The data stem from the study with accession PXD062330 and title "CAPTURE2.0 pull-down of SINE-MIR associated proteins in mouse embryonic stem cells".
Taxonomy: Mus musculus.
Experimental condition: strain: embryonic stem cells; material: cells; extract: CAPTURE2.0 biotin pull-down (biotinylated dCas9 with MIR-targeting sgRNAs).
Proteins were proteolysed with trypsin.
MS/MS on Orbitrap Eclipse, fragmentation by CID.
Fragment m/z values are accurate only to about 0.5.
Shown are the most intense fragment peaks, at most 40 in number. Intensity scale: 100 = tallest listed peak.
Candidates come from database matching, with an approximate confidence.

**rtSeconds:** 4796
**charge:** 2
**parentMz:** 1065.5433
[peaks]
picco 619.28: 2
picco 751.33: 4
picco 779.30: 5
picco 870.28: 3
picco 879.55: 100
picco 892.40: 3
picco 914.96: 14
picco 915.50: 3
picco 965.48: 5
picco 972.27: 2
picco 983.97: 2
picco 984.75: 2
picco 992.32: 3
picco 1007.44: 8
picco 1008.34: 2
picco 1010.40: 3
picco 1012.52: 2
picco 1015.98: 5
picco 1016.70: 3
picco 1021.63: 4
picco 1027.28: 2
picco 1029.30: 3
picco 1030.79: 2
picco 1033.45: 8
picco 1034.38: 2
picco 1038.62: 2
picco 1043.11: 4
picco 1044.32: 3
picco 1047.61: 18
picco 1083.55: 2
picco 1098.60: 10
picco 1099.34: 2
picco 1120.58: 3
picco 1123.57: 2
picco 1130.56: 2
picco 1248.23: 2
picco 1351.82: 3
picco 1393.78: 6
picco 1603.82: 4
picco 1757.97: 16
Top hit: (ac)-GTTAPGPIC(cam)LLDLC(cam)DQK(tmt)
Probability: 0.99
Mods: acetylation on the N-terminus, carbamidomethylation on C9, carbamidomethylation on C14 and a TMT 6/10/11-plex tag on K17; Monoisotopic mass: 2129.0700 Da; Bonds covered: 11 of 16; Taxon: Mus musculus; Precursor neutral mass: 2129.072 Da
Peak identities:
mz,ion
619.28,y3
779.30,y4
879.55,y13++
892.40,y5
914.96,y14++
965.48,y15++
1007.44,y6
1008.34,y6 M+1
1010.40,b10
1015.98,y16++
1120.58,y7
1123.57,b11
1351.82,b13
1393.78,y9
1603.82,y11
1757.97,y13